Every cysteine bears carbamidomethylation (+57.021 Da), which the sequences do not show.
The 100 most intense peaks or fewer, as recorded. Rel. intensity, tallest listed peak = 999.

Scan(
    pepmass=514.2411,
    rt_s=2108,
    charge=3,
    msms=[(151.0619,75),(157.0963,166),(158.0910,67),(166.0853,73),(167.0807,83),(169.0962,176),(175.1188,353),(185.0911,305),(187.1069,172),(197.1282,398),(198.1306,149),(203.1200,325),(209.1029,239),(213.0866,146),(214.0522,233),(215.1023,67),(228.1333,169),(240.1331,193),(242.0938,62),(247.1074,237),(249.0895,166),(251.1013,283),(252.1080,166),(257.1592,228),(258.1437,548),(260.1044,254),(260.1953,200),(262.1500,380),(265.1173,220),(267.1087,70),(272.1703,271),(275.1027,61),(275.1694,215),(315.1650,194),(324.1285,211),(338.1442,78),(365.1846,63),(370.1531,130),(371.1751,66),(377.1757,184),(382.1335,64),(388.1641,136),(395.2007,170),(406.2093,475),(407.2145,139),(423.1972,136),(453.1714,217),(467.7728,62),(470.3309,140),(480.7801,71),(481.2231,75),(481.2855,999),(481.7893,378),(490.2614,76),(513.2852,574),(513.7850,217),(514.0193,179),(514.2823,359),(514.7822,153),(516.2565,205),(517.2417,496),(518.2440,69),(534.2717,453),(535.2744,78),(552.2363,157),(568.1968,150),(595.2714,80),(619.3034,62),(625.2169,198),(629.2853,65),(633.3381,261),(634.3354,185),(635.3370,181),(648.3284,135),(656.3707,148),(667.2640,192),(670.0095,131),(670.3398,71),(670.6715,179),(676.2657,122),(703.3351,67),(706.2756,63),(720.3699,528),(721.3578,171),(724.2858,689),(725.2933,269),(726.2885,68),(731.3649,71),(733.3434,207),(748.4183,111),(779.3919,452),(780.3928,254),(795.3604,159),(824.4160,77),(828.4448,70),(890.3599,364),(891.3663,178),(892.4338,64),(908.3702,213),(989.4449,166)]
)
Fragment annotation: 275.1694 is y2 +QK; 406.2093 is y3 +M; 534.2717 is y4 +Q; 633.3381 is y5 +V; 720.3699 is y6 +S; 215.1023 is b2 +VD; 423.1972 is b4 +AH; 552.2363 is b5 +E; 667.2640 is b6 +D; 724.2858 is b7 +G; 908.3702 is b9 +PS; 257.1592 is y2-H2O; 516.2565 is y4-H2O; 517.2417 is y4-NH3; 703.3351 is y6-NH3; 706.2756 is b7-H2O; 890.3599 is b9-H2O; 187.1069 is a2; 258.1437 is a3; 395.2007 is a4; 315.1650 is internal SVQ; 324.1285 is internal DAH; 338.1442 is internal AHE; 382.1335 is internal HED; 388.1641 is internal QMQ; 453.1714 is internal DAHE; 407.2145 is y3+i; 518.2440 is y4-NH3+i; 535.2744 is y4+i; 725.2933 is b7+i; 891.3663 is b9-H2O+i
First choice: VDAHEDGPSVQMQK, probability 0.99
Modifications: none | Elemental formula: C63H101N19O24S | Theoretical neutral mass: 1539.6988 Da | Precursor error: +1.8 ppm | Share of listed intensity explained: 36% | Bonds covered: 10 of 13 | Residues whose order the peaks leave open: V1-D2, A3-H4, Q13-K14

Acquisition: The proteins were cleaved with trypsin. The instrument was Q Exactive.